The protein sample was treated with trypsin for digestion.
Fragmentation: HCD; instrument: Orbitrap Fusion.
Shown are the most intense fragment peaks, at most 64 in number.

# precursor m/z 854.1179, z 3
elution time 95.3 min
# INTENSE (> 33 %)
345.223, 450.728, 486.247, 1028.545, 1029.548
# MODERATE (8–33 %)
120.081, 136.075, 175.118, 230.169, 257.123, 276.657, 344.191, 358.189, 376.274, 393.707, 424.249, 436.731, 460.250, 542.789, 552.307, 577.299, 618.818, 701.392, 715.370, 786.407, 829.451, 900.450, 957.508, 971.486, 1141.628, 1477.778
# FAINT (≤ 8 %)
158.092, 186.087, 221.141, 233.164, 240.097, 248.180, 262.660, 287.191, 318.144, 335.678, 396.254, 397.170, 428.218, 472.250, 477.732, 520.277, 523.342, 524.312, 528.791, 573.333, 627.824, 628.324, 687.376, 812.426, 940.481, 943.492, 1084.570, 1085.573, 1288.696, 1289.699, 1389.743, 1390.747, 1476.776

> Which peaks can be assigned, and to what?
y1 +R = 175.12 | y3 +GL = 345.22 | y4 +D = 460.25 | y5 +I = 573.33 | y6 +Q = 701.39 | y7 +Q = 829.45 | y8 +Q = 957.51 | y9 +A = 1028.55 | y10 +I = 1141.63 | y11 +F = 1288.70 | y12 +T = 1389.74 | y13 +S = 1476.78 | b1 +(+229.16)-G = 287.19 | b2 +H = 424.25 | b3 +Q = 552.31 | b3^2+ = 276.66 | b4 +Y = 715.37 | b4^2+ = 358.19 | b5 +A = 786.41 | b5^2+ = 393.71 | b6 +N = 900.45 | b6^2+ = 450.73 | b7 +A = 971.49 | b7^2+ = 486.25 | b8 +L = 1084.57 | b8^2+ = 542.79 | y1-17 = 158.09 | y7-17 = 812.43 | y8-17 = 940.48 | b7-17^2+ = 477.73 | b9-18^2+ = 577.30 | b10-18^2+ = 627.82 | a2 = 396.25 | a3 = 524.31 | a4 = 687.38 | a7 = 943.49 | int. AN = 186.09 | int. QQ = 257.12 | imm(F) = 120.08 | imm(Y) = 136.08 | whole tag = 230.17 | b10-18^2+ 13C = 628.32 | y9 13C = 1029.55 | b8 13C = 1085.57 | y11 13C = 1289.70 | y12 13C = 1390.75 | y13 13C = 1477.78

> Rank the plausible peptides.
{"(+229.16)-GHQYANALSTFIAQQQIDGLR": "99%"}